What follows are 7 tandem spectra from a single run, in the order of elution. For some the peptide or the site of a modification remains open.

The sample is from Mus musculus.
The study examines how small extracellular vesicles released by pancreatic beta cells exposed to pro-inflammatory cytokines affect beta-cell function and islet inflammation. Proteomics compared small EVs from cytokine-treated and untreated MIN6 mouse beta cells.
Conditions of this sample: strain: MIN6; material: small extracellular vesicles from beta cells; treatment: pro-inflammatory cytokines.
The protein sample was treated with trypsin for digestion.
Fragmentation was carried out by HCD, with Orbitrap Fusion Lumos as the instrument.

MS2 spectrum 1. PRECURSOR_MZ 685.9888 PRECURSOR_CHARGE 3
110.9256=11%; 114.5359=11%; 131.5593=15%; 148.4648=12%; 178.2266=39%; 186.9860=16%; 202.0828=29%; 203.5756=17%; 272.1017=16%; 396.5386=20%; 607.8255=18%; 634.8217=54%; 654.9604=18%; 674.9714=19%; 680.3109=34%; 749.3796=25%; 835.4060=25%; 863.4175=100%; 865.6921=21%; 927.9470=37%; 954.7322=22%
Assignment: SNEGGNTQPEDQRKPGEGR
Match confidence: low, 60%
Close rivals: none
Precursor neutral mass: 2054.945 Da
Assignments:
863.4175  y16 2+
634.8217  y11 2+
927.9470  y17 2+
680.3109  precursor-NH3 3+
202.0828  b2
749.3796  y13 2+

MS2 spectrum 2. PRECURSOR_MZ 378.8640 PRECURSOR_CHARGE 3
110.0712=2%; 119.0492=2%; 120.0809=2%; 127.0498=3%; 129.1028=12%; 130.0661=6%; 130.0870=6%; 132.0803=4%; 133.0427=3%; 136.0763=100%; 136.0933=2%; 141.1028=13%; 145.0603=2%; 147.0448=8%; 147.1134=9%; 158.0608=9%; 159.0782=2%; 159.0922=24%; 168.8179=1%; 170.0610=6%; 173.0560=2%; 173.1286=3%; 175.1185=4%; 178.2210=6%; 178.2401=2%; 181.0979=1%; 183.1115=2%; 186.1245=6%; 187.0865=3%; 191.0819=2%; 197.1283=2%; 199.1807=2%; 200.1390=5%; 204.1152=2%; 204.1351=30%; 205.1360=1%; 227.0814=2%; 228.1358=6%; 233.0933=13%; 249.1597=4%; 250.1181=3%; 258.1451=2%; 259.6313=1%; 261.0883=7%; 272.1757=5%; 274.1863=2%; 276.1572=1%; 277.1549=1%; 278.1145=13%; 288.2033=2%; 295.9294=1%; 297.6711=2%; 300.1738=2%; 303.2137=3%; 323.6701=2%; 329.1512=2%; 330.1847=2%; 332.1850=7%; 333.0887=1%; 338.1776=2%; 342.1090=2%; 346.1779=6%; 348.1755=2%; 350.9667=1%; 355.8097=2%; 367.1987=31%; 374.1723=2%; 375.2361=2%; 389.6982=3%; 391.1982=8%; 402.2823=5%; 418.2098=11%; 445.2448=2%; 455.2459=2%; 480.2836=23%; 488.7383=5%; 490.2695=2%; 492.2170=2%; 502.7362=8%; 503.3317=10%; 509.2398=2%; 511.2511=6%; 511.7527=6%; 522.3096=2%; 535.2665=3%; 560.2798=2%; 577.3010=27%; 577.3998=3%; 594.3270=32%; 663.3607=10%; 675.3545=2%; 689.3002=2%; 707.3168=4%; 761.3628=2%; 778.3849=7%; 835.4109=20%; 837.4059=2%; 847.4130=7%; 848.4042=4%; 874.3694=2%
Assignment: IWGDC(cam)TVRK
Match confidence: high, 99%
Close rivals: none
Matched intensity: 25%
Precursor neutral mass: 1133.570 Da
Order taken from the database: none
Assignments:
159.0922  imm(W)
835.4109  y7
129.1028  y1-H2O
418.2098  y7 2+
663.3607  y5
503.3317  y4
147.1134  y1
502.7362  y8-NH3 2+
778.3849  y6
332.1850  y5 2+
511.7527  y8 2+ iso1
511.2511  y8 2+
130.0870  y1-NH3
272.1757  a2
402.2823  y3
303.2137  y2
133.0427  imm(C(cam))
389.6982  y6 2+
323.6701  y5-NH3 2+
761.3628  y6-NH3
300.1738  b2
333.0887  internal GDC(cam)

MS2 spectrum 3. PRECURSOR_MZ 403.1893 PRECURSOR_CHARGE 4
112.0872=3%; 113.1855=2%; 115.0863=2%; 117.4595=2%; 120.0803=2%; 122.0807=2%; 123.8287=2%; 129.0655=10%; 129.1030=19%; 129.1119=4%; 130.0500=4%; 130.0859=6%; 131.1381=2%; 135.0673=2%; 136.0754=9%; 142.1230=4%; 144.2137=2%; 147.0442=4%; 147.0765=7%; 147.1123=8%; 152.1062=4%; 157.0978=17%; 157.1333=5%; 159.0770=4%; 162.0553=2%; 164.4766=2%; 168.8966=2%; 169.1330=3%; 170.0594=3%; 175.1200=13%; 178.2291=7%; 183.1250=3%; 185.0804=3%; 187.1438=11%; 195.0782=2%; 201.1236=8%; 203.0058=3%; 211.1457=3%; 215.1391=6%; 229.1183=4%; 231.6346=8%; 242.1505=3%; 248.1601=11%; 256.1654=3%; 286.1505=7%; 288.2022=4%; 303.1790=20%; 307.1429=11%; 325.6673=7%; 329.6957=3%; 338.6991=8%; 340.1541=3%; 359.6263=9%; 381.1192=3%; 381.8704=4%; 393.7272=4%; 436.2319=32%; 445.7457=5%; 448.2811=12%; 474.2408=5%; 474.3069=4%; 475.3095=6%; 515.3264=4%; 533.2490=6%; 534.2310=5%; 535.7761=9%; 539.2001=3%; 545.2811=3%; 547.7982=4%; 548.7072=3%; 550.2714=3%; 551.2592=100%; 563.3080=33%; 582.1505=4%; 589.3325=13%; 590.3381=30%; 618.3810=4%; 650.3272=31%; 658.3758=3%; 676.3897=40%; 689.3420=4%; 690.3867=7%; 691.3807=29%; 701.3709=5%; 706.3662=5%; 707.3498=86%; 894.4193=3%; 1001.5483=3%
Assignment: REENTSNESTDVTK
Match confidence: fairly high, 90%
Close rivals: none
Matched intensity: 17%
Precursor neutral mass: 1608.728 Da
Order taken from the database: R1-E2, E3-E8, D11-V12
Assignments:
563.3080  y5
650.3272  y6
129.1030  y1-H2O
248.1601  y2
231.6346  y4 2+
147.1123  y1
325.6673  y6 2+
286.1505  b2
130.0859  y1-NH3
129.1119  a1
112.0872  imm(R-NH3)
135.0673  b2-NH3 2+

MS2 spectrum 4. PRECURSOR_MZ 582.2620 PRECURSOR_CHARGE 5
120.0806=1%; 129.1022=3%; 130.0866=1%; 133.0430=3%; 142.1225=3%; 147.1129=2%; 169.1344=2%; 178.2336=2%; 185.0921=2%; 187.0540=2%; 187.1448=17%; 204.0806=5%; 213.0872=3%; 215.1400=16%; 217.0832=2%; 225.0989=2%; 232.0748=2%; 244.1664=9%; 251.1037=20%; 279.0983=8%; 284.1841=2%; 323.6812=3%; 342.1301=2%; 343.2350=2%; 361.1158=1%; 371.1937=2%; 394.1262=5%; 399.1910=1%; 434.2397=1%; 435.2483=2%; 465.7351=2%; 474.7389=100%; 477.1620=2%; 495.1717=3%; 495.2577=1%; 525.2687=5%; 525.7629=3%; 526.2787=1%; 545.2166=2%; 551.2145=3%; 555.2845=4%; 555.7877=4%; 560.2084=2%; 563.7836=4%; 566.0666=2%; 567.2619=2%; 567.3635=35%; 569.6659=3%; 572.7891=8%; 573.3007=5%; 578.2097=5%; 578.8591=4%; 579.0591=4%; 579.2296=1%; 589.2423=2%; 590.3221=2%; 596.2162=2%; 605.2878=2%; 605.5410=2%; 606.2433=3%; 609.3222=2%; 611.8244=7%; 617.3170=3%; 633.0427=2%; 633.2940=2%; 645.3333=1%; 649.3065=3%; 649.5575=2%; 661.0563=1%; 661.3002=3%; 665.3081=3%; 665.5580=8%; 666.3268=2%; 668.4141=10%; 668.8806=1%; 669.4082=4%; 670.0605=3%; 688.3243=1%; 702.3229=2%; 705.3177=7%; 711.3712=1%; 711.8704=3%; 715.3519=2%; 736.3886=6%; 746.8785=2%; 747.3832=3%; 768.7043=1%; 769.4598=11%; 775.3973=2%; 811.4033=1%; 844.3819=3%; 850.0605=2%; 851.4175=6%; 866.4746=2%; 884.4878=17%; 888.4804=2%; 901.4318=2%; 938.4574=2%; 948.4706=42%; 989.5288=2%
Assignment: C(cam)AEENC(cam)FM(ox)HHTEKEVTLEDRLDK
Match confidence: fairly high, 90%
Close rivals: none
Matched intensity: 9%
Precursor neutral mass: 2906.274 Da
Order taken from the database: C1-A2, E4-N5, H9-K13, E14-V15, D19-D22
Assignments:
204.0806  a2
578.8591  precursor-NH3 5+
579.0591  precursor-NH3 5+ iso1
133.0430  a1
323.6812  y5 2+
129.1022  y1-H2O
617.3170  y15 3+
147.1129  y1
888.4804  y7
666.3268  y16 3+
232.0748  b2
989.5288  y8
609.3222  y10 2+
715.3519  y17 3+
775.3973  y6
768.7043  y18 3+
495.2577  y8 2+
130.0866  y1-NH3
361.1158  b3
120.0806  imm(F)
Likely also present: DYDTTPPVVR (2+, m/z 581.79): b2 279.0983, b3 394.1262, b4 495.1717, y5 567.3635, b5 596.2162, y7 769.4598, y8 884.4878

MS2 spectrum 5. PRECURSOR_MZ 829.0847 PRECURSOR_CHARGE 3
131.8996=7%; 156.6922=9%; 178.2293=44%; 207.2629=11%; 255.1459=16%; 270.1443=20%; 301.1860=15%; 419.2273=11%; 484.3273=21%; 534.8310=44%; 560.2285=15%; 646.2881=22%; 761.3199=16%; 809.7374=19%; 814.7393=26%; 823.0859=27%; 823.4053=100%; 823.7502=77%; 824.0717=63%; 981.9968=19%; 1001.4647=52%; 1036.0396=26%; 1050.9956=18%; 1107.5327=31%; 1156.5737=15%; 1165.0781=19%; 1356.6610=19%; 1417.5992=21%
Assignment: REEC(cam)SVPVC(cam)GQDRVTVEVIPR
Match confidence: fairly high, 90%
Close rivals: none
Matched intensity: 52%
Precursor neutral mass: 2484.232 Da
Order taken from the database: C4-V6, P7-D12, R13-E17, P20-R21
Assignments:
823.4053  precursor-NH3 3+
1001.4647  b17 2+
534.8310  y9 2+
1107.5327  b19 2+
823.0859  precursor-H2O 3+
1036.0396  y18 2+
484.3273  y4
1417.5992  b12
1165.0781  y20 2+
1050.9956  b18 2+
255.1459  y2-NH3
761.3199  b6
1156.5737  y20-NH3 2+

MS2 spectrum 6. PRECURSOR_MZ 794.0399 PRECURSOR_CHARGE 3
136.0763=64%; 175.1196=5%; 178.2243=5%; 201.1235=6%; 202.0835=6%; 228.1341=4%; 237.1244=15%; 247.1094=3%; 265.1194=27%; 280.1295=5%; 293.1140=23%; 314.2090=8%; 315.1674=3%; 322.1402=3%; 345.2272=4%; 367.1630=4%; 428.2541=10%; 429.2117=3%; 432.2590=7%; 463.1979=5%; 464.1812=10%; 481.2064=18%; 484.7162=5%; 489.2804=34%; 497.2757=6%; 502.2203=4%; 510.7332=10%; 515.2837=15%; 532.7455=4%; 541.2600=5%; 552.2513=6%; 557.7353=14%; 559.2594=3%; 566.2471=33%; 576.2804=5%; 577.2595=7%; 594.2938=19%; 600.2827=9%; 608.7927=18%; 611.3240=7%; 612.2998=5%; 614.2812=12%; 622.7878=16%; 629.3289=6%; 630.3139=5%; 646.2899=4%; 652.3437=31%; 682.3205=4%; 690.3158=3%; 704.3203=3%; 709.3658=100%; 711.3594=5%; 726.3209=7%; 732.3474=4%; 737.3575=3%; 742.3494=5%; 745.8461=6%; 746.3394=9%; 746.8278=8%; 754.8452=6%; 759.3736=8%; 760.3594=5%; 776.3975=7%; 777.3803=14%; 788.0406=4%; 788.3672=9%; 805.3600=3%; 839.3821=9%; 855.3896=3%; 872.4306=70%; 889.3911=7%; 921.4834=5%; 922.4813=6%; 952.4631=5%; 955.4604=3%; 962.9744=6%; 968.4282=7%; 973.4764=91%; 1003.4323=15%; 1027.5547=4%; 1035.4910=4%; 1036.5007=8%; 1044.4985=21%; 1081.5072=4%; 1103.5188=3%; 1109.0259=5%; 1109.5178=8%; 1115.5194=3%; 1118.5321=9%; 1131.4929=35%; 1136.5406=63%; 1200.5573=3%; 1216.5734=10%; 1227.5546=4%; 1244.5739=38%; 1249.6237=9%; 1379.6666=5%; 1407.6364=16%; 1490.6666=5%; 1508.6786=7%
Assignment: YEYNRYNQLYTYGYGSVAR
Match confidence: high, 99%
Close rivals: none
Matched intensity: 70%
Precursor neutral mass: 2379.098 Da
Order taken from the database: N4-R5, V17-A18
Assignments:
709.3658  y7
973.4764  y9
872.4306  y8
136.0763  imm(Y)
1136.5406  y10
1244.5739  b9
1131.4929  b8
489.2804  y5
566.2471  b8 2+
652.3437  y6
265.1194  a2
293.1140  b2
1044.4985  y17 2+
1407.6364  b10
622.7878  b9 2+
1003.4323  b7
557.7353  b8-NH3 2+
614.2812  b9-NH3 2+
1216.5734  a9
746.3394  b11-NH3 2+
788.3672  precursor-NH3 3+
1249.6237  y11
1118.5321  y10-H2O
1109.5178  y18 2+ iso1
889.3911  b6
726.3209  b5
1508.6786  b11
432.2590  y4
962.9744  y16 2+
745.8461  b11-H2O 2+
754.8452  b11 2+
175.1196  y1
1490.6666  b11-H2O
1109.0259  y18 2+
1035.4910  y17-H2O 2+
788.0406  precursor-H2O 3+
502.2203  b7 2+
1227.5546  b9-NH3
345.2272  y3
955.4604  y9-H2O
322.1402  internal TYG
704.3203  b10 2+
737.3575  y13-H2O 2+
315.1674  internal GSVA

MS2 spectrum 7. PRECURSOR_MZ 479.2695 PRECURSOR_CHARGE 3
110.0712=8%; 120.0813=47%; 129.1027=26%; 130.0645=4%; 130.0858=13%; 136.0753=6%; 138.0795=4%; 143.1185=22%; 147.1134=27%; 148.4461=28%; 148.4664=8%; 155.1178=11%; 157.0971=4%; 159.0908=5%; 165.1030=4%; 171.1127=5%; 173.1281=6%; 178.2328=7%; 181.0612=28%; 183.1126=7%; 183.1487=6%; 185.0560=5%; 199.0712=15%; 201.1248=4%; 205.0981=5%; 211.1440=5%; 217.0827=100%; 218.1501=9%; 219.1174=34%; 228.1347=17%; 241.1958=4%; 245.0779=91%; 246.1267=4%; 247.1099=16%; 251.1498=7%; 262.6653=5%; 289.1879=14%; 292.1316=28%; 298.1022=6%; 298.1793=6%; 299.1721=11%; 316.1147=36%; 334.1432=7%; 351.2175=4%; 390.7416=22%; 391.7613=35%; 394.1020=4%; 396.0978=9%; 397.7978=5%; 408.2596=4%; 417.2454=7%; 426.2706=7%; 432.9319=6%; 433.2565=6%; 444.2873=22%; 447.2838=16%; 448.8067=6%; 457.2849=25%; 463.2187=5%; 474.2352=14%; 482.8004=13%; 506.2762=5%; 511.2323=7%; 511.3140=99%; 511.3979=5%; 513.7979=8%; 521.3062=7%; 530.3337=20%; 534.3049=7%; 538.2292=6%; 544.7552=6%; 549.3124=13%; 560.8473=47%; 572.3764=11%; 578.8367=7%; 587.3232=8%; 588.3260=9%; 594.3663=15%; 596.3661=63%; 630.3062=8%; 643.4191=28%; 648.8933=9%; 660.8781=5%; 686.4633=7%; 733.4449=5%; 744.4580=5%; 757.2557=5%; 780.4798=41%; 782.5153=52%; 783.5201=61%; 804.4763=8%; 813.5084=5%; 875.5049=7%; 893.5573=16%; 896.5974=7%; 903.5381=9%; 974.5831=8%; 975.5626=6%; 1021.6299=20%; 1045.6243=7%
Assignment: DEAVGALHLIQAAK
Match confidence: high, 99%
Close rivals: none
Matched intensity: 51%
Precursor neutral mass: 1434.787 Da
Order taken from the database: none
Assignments:
217.0827  a2
511.3140  y10 2+
245.0779  b2
596.3661  y12 2+
560.8473  y11 2+
780.4798  y7
316.1147  b3
643.4191  y6
147.1134  y1
129.1027  y1-H2O
143.1185  internal AV-CO
390.7416  y7 2+
1021.6299  y10
530.3337  y5
228.1347  internal AVG
447.2838  y8 2+
893.5573  y8
289.1879  y3
130.0858  y1-NH3
482.8004  y9 2+
299.1721  internal AVGA
218.1501  y2
110.0712  imm(H)
417.2454  y4
426.2706  internal LIQA
251.1498  internal LH
298.1022  b3-H2O
660.8781  y13 2+
171.1127  internal AV
201.1248  y2-NH3
157.0971  internal VG